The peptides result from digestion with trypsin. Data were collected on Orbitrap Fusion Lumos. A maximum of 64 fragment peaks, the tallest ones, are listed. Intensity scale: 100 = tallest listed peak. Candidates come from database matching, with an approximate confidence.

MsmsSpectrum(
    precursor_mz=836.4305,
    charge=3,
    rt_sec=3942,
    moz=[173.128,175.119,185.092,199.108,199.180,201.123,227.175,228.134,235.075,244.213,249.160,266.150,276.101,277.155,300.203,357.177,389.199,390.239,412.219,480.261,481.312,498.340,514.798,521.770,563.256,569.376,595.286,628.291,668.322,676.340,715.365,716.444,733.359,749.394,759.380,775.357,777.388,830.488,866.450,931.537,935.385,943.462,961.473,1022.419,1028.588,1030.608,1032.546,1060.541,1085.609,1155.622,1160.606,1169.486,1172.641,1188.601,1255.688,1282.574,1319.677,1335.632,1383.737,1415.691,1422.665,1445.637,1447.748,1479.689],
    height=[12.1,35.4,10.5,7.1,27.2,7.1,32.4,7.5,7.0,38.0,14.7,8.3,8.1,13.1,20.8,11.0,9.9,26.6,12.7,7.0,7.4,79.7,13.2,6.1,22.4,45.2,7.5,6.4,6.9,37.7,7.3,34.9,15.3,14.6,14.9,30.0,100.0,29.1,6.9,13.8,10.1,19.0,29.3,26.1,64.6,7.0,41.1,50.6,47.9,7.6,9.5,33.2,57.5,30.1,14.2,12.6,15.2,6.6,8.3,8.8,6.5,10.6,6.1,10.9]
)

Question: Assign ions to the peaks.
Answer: 175.12 (y1 +R), 498.34 (y4 +PLI), 569.38 (y5 +A), 716.44 (y6 +F), 830.49 (y7 +N), 931.54 (y8 +T), 1028.59 (y9 +P), 514.80 (y9++), 1085.61 (y10 +G), 1172.64 (y11 +S), 1319.68 (y12 +M[+15.9949]), 1447.75 (y13 +Q), 563.26 (b4), 676.34 (b5 +I), 777.39 (b6 +T), 389.20 (b6++), 961.47 (b8 +PS), 1060.54 (b9 +V), 1188.60 (b10 +Q), 1335.63 (b11 +M[+15.9949]), 668.32 (b11++), 1422.67 (b12 +S), 1479.69 (b13 +G), 481.31 (y4-NH3), 1155.62 (y11-NH3), 1383.74 (y13-CH4SO), 715.37 (y13-H2O++), 759.38 (b6-H2O), 943.46 (b8-H2O), 521.77 (b9-H2O++), 1415.69 (b13-CH4SO), 749.39 (a6), 1032.55 (a9), 1160.61 (a10), 185.09 (int(PS)), 199.11 (int(TP)), 199.18 (int(LI-CO)), 227.18 (int(LI)), 228.13 (int(VQ)), 235.08 (int(M[+15.9949]S)), 276.10 (int(QM[+15.9949])), 357.18 (int(NEI)), 412.22 (int(PSVQ))

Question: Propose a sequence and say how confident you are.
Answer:
1) RYNEITPSVQM[+15.9949]SGPTNFAPLIR	0.99

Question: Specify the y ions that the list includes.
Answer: y1, y4, y5, y6, y7, y8, y9, y10, y11, y12 and y13.

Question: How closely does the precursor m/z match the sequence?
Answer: Error in ppm: +2.3 (calculated m/z 836.4286).

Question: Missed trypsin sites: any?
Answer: The peptide has 1, after R1.

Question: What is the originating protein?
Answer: Uncharacterized protein (EHI_137110, C4M5Y9), residues 138 to 159.